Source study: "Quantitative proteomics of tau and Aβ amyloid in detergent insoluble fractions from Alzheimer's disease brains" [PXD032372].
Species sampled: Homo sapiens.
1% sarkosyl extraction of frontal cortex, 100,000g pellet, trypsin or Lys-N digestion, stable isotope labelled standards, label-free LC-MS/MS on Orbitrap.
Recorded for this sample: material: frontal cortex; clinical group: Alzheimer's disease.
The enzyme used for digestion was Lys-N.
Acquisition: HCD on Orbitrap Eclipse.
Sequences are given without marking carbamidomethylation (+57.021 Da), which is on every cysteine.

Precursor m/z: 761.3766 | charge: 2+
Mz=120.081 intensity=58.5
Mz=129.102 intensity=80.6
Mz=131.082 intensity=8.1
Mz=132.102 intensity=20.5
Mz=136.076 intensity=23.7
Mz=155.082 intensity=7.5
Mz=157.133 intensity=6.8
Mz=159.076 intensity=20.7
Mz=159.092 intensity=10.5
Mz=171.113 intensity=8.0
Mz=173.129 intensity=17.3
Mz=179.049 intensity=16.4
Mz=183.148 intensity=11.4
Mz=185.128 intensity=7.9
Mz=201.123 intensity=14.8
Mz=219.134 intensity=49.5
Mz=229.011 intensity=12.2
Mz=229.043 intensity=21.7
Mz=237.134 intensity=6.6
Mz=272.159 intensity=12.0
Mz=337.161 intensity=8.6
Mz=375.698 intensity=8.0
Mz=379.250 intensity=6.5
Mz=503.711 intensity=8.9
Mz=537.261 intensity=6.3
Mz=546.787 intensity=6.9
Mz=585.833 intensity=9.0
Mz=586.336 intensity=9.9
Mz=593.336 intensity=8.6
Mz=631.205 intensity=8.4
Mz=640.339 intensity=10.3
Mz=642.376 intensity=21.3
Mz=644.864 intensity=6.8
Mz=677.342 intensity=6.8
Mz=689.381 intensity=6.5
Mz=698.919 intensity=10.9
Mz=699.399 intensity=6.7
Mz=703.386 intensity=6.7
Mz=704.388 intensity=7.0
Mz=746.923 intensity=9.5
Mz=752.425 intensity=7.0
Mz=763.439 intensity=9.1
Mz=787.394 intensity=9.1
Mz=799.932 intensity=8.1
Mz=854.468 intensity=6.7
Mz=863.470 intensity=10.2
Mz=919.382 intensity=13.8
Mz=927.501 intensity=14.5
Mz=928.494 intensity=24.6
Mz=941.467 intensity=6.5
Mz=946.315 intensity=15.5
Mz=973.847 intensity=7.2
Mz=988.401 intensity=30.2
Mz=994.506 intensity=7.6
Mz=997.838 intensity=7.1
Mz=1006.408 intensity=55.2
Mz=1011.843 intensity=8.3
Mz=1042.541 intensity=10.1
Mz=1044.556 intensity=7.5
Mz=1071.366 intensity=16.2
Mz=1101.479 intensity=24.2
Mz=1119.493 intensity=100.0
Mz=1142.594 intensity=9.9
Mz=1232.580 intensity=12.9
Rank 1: KDLNSDMDSILASL
How sure: probable
Modified residues: none
Formula: C63H108N16O25S
Theoretical neutral mass: 1520.7392 Da
Cleavages seen: 6 of 13
Species: Homo sapiens
Order not shown by the fragments: K1-D8
Identified fragments: b10 (1119.493) | b9 (1006.408) | y2 (219.134) | b9-18 (988.401) | b10-18 (1101.479) | y1 (132.102) | y2-18 (201.123) | b8 (919.382) | b11 (1232.580) | y3-18 (272.159) | b9^2+ (503.711)